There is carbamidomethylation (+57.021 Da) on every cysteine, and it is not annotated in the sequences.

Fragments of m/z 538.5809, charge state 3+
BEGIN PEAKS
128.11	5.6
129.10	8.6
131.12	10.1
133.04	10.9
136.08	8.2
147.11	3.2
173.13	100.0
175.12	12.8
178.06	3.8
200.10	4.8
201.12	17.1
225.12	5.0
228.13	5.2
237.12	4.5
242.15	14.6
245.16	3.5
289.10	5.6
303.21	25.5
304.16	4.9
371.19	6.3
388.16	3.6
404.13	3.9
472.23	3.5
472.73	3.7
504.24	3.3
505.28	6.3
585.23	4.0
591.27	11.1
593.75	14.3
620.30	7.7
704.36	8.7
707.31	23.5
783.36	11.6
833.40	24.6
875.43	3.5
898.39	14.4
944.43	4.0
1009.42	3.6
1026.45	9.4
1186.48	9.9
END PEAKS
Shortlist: {"TVGGICQDYDSDKR": "99%"}
Mods: only the fixed ones
Molecular formula: C65H104N20O26S
Theoretical neutral mass: 1612.7151 Da
Mass error: +3.5 ppm
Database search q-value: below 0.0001
From protein: Copine-6 (Cpne6, Q9Z140)
Protein positions: 343-356
Peaks accounted for: 133.04 (imm. C(cam)), 136.08 (imm. Y), 173.13 (a2), 175.12 (y1), 201.12 (b2), 228.13 (int. GGI), 289.10 (int. CQ), 303.21 (y2), 388.16 (int. GGIC), 404.13 (int. CQD), 585.23 (y9-NH3++), 593.75 (y9++), 620.30 (y5), 707.31 (y12++), 783.36 (y6), 898.39 (y7), 1009.42 (y8-NH3), 1026.45 (y8), 1186.48 (y9)

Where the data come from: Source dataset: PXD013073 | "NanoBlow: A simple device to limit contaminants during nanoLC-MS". Sample: Mus musculus. The peptides result from digestion with trypsin. Setup: Q Exactive, HCD.